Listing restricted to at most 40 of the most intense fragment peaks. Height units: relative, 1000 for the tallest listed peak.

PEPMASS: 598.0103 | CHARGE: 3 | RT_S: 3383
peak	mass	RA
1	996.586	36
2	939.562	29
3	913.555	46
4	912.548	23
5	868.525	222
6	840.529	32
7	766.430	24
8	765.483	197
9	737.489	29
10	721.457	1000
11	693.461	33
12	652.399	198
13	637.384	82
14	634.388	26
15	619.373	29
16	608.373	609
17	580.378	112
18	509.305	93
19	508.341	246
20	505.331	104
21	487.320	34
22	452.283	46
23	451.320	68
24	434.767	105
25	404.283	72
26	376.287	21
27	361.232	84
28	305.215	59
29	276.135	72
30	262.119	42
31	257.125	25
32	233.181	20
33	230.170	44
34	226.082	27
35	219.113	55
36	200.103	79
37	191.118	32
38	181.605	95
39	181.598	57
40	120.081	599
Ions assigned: [(120.081, "imm. F"), (305.215, "tag ion"), (376.287, "a1"), (404.283, "b1"), (451.320, "y1"), (487.320, "b2-H2O"), (505.331, "b2"), (508.341, "y2"), (619.373, "y3-H2O"), (634.388, "b3-H2O"), (637.384, "y3"), (652.399, "b3"), (737.489, "a4"), (765.483, "b4"), (766.430, "y4"), (912.548, "b5")]
Ranked matches:
#1 [TMTpro]-VTFLFNEEGK[TMTpro]	almost certain, 99%
PTMs: a TMTpro tag on the N-terminus and a TMTpro tag on K10
Calculated mass: 1791.0064 Da
Error: +1.5 ppm
Bond coverage: 9 of 9
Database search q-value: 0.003
Taxon: Mus musculus
Precursor neutral mass: 1791.009 Da
Peptide ends: one end was not made by the enzyme

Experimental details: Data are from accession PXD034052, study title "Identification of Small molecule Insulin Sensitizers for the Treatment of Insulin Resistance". The material is from Mus musculus. Experimental condition: multiplex: pooled TMTpro-16plex channels of mixed experimental conditions. Proteins were cut into peptides with trypsin. The measurements used Orbitrap Eclipse as the mass spectrometer and HCD for fragmentation.